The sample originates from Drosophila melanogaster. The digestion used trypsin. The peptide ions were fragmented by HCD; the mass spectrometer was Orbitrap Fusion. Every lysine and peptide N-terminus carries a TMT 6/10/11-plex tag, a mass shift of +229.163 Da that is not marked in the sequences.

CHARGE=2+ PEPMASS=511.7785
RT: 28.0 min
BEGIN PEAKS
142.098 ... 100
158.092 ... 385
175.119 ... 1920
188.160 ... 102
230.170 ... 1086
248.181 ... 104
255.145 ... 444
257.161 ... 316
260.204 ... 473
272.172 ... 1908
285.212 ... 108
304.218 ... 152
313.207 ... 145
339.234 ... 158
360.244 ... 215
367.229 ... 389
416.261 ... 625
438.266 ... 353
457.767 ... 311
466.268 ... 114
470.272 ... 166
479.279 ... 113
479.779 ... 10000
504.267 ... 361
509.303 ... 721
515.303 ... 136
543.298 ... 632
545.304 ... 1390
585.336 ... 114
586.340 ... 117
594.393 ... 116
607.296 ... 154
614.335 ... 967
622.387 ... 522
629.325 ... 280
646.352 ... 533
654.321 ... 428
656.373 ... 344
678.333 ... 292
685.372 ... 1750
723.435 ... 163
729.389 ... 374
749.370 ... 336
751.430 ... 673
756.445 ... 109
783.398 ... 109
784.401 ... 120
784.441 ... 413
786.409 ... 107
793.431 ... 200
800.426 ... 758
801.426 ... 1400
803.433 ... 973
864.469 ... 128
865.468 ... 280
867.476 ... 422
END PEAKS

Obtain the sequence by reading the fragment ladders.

Given a precursor m/z of 511.7785 and a charge of 2+, the neutral mass equals 1021.542 Da.

The y series is read from the C-terminus and starts from water plus a proton (19.018):
y1 175.119: +156.101 = R
y 416.261: +241.142 = a mass that would fit L/I + Q
y 545.304: +129.043 = E
y 646.352: +101.048 = T
Remaining mass between the last y ion and MH+: 376.20 = M(+15.99) with the terminal +229.16

The b ladder begins at 1.007 (a proton) and is read from the N-terminus:
b 607.296: +606.289 = an unassigned stretch
b 678.333: +71.037 = A
b 749.370: +71.037 = A
Mass difference, last b ion to MH+ minus H2O: 255.17 = a mass that would fit R + V

Across the two ladders, b 749.370 to the complement of y 175.119: 99.07 = V

We match the spectrum to M[Oxidation]TEAAVR, calculated mass 1021.543 Da.

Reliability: 0.99
Assigned peaks:
- y1-NH3+, 158.092
- y1+, 175.119
- whole tag, 230.170
- y2-NH3+, 257.161
- y4+, 416.261
- parent-CH4SO++, 479.779
- b3-CH4SO+, 543.298
- y5+, 545.304
- b3+, 607.296
- b4-CH4SO+, 614.335
- y6-NH3+, 629.325
- y6+, 646.352
- b4+, 678.333
- b5-CH4SO+, 685.372
- b5+, 749.370
- b6-CH4SO+, 784.441